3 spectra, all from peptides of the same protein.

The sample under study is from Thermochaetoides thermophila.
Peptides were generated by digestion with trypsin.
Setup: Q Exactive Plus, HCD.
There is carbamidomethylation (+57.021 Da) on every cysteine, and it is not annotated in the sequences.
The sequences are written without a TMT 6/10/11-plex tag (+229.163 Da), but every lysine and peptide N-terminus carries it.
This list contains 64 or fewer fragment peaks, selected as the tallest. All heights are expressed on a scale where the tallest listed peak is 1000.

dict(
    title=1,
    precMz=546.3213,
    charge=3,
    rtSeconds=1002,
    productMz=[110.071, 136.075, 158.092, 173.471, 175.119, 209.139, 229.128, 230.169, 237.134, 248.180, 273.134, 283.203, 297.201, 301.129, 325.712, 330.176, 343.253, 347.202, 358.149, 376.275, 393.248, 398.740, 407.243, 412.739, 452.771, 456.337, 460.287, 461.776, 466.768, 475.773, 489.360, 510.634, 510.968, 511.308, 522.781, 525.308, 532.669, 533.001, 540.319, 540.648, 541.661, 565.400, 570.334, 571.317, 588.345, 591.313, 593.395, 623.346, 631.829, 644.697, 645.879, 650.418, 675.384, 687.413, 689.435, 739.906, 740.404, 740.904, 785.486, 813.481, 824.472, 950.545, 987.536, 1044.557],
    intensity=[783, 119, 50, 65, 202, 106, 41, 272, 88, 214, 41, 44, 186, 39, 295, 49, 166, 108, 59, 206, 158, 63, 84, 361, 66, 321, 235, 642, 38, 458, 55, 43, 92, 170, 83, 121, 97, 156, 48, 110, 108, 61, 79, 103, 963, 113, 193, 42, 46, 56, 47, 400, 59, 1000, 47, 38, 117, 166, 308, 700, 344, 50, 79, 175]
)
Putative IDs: {"LLHGYHVQITAR": "99%"}
Peak labels: 110.071 [immonium H], 136.075 [immonium Y], 158.092 [y1-NH3], 175.119 [y1], 209.139 [HV-CO internal], 229.128 [y2-NH3], 230.169 [tag ion], 237.134 [HV internal], 273.134 [YH-CO internal], 297.201 [b3++], 301.129 [YH internal], 325.712 [b4++], 330.176 [y3-NH3], 343.253 [b1], 347.202 [y3], 358.149 [HGY internal], 407.243 [b5++], 412.739 [y7++], 456.337 [b2], 460.287 [y4], 466.768 [b6-H2O++], 475.773 [b6++], 522.781 [y9++], 525.308 [b7++], 540.319 [precursor-H2O+++], 540.648 [precursor-NH3+++], 565.400 [a3], 570.334 [y5-H2O], 571.317 [y5-NH3], 588.345 [y5], 591.313 [y10++], 593.395 [b3], 645.879 [b9++], 650.418 [b4], 687.413 [y6], 785.486 [a5], 813.481 [b5], 824.472 [y7], 950.545 [b6], 987.536 [y8], 1044.557 [y9]

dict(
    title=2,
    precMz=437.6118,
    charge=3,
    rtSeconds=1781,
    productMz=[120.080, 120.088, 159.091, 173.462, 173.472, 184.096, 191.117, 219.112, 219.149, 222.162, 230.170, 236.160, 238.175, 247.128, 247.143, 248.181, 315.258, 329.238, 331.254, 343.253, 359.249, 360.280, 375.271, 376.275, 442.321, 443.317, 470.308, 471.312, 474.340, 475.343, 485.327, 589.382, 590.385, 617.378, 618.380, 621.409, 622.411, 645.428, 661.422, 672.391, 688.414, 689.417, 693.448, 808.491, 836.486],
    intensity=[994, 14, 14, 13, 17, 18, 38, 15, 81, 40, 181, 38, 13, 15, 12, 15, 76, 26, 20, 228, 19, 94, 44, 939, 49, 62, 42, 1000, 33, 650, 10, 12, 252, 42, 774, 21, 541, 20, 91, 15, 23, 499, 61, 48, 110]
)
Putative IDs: {"IQFAFVK": "99%"}
Peak labels: 120.080 [immonium F], 191.117 [FA-CO internal], 219.112 [FA internal], 219.149 [FV-CO internal], 230.170 [tag ion], 238.175 [y2++], 247.143 [FV internal], 315.258 [a1], 343.253 [b1], 359.249 [y1-NH3], 376.275 [y1], 443.317 [a2], 471.312 [b2], 475.343 [y2], 590.385 [a3], 618.380 [b3], 622.411 [y3], 661.422 [a4], 672.391 [b4-NH3], 689.417 [b4], 693.448 [y4], 808.491 [a5], 836.486 [b5]

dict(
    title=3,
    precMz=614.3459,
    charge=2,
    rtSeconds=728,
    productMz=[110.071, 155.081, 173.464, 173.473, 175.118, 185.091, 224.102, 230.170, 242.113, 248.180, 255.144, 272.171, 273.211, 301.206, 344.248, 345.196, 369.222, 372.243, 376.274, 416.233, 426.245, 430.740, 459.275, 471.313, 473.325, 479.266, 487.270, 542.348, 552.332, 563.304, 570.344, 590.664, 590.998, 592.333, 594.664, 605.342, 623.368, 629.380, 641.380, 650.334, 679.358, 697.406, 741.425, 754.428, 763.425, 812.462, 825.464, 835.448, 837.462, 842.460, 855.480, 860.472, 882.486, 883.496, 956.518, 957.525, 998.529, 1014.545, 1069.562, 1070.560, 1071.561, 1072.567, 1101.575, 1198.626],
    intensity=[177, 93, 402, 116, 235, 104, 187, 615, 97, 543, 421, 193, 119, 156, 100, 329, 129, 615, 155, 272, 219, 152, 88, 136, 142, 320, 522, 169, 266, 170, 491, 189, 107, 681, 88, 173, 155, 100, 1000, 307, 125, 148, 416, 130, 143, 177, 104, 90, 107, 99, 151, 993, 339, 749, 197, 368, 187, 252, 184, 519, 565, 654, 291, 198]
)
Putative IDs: {"DAAPLGTTPR": "99%"}
Peak labels: 175.118 [y1], 230.170 [tag ion], 255.144 [y2-NH3], 272.171 [y2], 345.196 [b1], 416.233 [b2], 459.275 [a3], 487.270 [b3], 605.342 [precursor-H2O++], 697.406 [b5], 741.425 [y7], 754.428 [b6], 812.462 [y8], 837.462 [b7-H2O], 855.480 [b7], 883.496 [y9], 956.518 [b8]

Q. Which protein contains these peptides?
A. Putative actin binding protein (CTHT_0059400, G0SER2, Chaetomium thermophilum).

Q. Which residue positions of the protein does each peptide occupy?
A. IQFAFVK (81-87), LLHGYHVQITAR (126-137), DAAPLGTTPR (486-495).

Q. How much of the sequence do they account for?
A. That is 29 of 789 residues, so 4%.